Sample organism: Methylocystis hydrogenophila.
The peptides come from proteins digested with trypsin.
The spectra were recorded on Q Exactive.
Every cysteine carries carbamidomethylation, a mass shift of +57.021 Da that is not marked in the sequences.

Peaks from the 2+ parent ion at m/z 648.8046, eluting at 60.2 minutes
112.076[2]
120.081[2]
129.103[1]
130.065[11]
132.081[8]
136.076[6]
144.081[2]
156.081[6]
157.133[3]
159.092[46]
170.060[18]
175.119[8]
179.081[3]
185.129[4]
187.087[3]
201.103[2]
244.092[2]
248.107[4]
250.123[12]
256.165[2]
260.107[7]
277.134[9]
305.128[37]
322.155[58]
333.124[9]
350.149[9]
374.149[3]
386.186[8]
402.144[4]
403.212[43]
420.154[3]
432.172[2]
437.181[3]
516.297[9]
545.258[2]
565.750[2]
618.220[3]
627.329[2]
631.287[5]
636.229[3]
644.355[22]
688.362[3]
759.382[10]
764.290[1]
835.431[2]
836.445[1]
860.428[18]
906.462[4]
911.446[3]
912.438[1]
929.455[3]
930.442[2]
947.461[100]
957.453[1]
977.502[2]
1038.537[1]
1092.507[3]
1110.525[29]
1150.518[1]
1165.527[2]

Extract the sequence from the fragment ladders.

The uncharged mass of the precursor at m/z 648.8046 (2+) is 1295.595 Da.

y series, read from the C-terminus, beginning at water plus a proton (19.018):
y1 175.119: +156.101 = R
y3 403.212: +228.093 = perhaps D + L/I, or E + V, or M + P, or N + N (order unknown)
y4 516.297: +113.085 = L/I
y5 644.355: +128.058 = Q
y6 759.382: +115.027 = D
y7 860.428: +101.046 = T
y8 947.461: +87.033 = S
y9 1110.525: +163.064 = Y
Remainder from the last y ion to MH+: 186.08 = W

b ladder as read from the N-terminus, with a proton (1.007) as the base:
b2 350.149: +349.142 = perhaps W + Y (order unknown)
b3 437.181: +87.032 = S

Reading, N- to C-terminus: WYSTDQL[gap 228.093]R (unresolved stretches are given as masses). Read L as L or I.

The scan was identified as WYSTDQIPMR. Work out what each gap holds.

PM weighs 228.093, for the gap of 228.093.
Total: 1295.597 Da calculated, 1295.595 Da from the precursor.

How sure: 0.99
Peak identities: 136.076: immonium Y, 159.092: immonium W, 175.119: y1, 244.092: int(DQ), 322.155: a2, 350.149: b2, 386.186: y3-NH3, 403.212: y3, 432.172: int(STDQ), 437.181: b3, 516.297: y4, 627.329: y5-NH3, 644.355: y5, 759.382: y6, 764.290: b6-NH3, 860.428: y7, 929.455: y8-H2O, 930.442: y8-NH3, 947.461: y8, 1092.507: y9-H2O, 1110.525: y9